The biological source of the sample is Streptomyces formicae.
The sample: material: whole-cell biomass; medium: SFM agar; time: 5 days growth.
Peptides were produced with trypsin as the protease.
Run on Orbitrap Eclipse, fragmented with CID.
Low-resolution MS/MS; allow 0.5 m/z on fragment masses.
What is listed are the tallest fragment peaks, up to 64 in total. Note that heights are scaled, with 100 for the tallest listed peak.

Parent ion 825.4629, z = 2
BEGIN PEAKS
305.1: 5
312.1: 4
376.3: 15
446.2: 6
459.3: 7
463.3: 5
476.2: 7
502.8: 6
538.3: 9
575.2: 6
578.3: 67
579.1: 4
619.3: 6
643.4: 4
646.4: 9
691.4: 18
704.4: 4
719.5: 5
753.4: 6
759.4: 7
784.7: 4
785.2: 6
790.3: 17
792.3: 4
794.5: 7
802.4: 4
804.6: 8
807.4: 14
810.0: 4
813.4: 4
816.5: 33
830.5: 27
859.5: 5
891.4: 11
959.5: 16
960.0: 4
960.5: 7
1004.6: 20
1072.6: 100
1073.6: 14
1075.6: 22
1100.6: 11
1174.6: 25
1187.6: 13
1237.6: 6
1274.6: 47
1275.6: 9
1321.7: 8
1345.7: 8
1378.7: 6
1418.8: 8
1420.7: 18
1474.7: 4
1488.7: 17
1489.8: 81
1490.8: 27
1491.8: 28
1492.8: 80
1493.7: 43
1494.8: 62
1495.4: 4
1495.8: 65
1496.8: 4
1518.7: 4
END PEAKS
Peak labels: 312.1 = y(3)-17; 376.3 = b(1); 459.3 = y(4)-17; 463.3 = b(2); 476.2 = y(4); 575.2 = y(5); 578.3 = b(3); 579.1 = b(3) 13C; 646.4 = y(6); 691.4 = b(4); 759.4 = y(7); 792.3 = a(5); 802.4 = b(5)-18; 813.4 = y(8)-17; 816.5 = precursor-18^2; 830.5 = y(8); 891.4 = b(6); 959.5 = y(9); 1004.6 = b(7); 1072.6 = y(10); 1073.6 = y(10) 13C; 1075.6 = b(8); 1174.6 = b(9); 1187.6 = y(11); 1274.6 = y(12); 1275.6 = y(12) 13C; 1321.7 = b(10); 1378.7 = b(11)
Call: [TMTpro]-ASDIEALAVFGPR (confident, 99%)
Modifications: a TMTpro tag on the N-terminus
Formula: C68[13C]7H121N17[15N]2O22
Theoretical neutral mass: 1648.9109 Da
Precursor mass error: +0.2 ppm
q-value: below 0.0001
Species: Streptomyces formicae
Precursor neutral mass: 1648.911 Da
Stretches of unproven order: P12-R13